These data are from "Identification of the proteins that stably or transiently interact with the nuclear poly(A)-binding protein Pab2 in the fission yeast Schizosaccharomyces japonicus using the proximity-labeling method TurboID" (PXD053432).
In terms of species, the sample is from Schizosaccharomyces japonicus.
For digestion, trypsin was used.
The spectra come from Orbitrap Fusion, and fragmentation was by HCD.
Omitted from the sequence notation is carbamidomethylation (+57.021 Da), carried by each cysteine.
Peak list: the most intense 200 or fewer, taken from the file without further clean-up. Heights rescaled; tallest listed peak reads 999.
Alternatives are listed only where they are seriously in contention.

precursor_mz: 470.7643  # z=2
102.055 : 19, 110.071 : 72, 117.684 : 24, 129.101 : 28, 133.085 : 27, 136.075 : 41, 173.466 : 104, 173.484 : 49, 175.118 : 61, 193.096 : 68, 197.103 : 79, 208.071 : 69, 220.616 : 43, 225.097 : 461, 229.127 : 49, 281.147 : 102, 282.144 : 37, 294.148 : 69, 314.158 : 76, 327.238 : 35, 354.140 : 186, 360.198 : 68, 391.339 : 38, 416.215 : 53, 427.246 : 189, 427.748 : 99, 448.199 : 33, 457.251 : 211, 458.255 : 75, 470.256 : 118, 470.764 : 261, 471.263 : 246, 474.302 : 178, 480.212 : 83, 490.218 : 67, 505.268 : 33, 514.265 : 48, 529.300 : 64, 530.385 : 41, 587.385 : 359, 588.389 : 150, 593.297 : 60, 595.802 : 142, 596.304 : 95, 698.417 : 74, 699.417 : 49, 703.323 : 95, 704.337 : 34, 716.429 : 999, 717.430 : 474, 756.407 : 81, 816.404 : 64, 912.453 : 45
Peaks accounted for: 175.118 -> y1 | 474.302 -> y4 | 587.385 -> y5 | 716.429 -> y6 | 427.246 -> y7^2 | 225.097 -> b2 | 354.140 -> b3 | 698.417 -> y6-H2O | 197.103 -> a2 | 470.764 -> precursor^2 | 102.055 -> immonium E | 110.071 -> immonium H | 427.748 -> y7^2 M+1 | 471.263 -> precursor^2 M+1 | 588.389 -> y5 M+1 | 699.417 -> y6-H2O M+1 | 717.430 -> y6 M+1
ID: SHELSVIR, 99%
Mods: none | Chemical formula: C40H69N13O13 | Calculated monoisotopic mass: 939.5138 Da | Mass error: +0.3 ppm | Cleavages seen: 5 of 7 | From protein: Methionine aminopeptidase (fma1, B6JZJ3) | Organism: Schizosaccharomyces japonicus | Stretches of unproven order: S5-I7
Further peaks fit a co-eluting peptide: THHNVGGLLADM(ox)K (3+, m/z 470.24): 294.148 -> y2 | 480.212 -> y4 | 490.218 -> b4 | 593.297 -> y5 | 703.323 -> b7 | 816.404 -> b8